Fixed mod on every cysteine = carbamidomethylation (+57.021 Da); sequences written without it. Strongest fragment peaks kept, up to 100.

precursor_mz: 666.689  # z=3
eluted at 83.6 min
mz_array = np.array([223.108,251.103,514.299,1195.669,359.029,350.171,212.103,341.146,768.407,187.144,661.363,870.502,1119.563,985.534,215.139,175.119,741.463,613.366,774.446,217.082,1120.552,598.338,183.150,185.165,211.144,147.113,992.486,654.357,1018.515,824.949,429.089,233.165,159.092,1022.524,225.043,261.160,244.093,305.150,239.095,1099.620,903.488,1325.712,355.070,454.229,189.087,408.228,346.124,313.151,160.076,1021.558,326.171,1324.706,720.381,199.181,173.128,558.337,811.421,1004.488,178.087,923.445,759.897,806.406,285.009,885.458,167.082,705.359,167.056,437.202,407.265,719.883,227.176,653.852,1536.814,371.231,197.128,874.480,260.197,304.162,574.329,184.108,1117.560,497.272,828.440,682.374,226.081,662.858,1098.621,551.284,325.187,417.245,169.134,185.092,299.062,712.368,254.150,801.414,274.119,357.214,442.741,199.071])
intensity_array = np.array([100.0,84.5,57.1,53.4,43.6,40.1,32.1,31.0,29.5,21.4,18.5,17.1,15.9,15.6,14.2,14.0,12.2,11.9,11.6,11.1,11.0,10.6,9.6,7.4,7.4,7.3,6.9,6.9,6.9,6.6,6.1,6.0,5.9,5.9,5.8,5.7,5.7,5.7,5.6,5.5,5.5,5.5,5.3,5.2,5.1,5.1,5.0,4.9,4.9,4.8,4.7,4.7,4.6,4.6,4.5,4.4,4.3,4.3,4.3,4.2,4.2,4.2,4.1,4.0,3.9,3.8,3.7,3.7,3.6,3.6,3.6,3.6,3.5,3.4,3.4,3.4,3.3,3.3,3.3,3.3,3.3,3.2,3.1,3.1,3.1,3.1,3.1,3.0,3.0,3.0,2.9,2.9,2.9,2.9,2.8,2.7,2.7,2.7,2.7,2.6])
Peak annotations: y1 +R = 175.12; y2 +E = 304.16; y3 +L = 417.25; y4 +P = 514.30; y5 +V = 613.37; y6 +K = 741.46; y6^2 = 371.23; y7 +E = 870.50; y8 +D = 985.53; y9 +I = 1098.62; y10 +P = 1195.67; y10^2 = 598.34; y11 +E = 1324.71; y11^2 = 662.86; y12^2 +N = 719.88; y13^2 +P = 768.41; y14^2 +L = 824.95; y15^2 +V = 874.48; b2 +SY = 251.10; b3 +V = 350.17; y4-NH3 = 497.27; y11-H2O^2 = 653.85; y13-NH3^2 = 759.90; a2 = 223.11; internal VP-CO = 169.13; internal LP-CO = 183.15; internal PN-CO = 184.11; internal VP = 197.13; internal LP = 211.14; internal PN = 212.10; internal NE-H2O = 226.08; internal NE = 244.09; internal LPN = 325.19; internal PID = 326.17; internal PNE = 341.15; internal EKV = 357.21; internal LPNE = 454.23; internal PNEPI = 551.28; internal PIDEKV = 682.37; y12^2+i = 720.38; y11+i = 1325.71
Peptide: SYVLPNEPIDEKVPLER
Certainty: almost certain, 99%
Next best: none
PTMs: none; Formula: C90H144N22O29; Source protein: Endonuclease (endog, A0A8P4KCW4); Location: 254-270; Measured neutral mass: 1997.045 Da

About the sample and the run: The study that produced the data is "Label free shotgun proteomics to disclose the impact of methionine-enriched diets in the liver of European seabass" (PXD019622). The sample derives from Dicentrarchus labrax. The sample: material: liver; time: 85 days of feeding. Protease for the digest: trypsin. For these measurements the instrument was Q Exactive.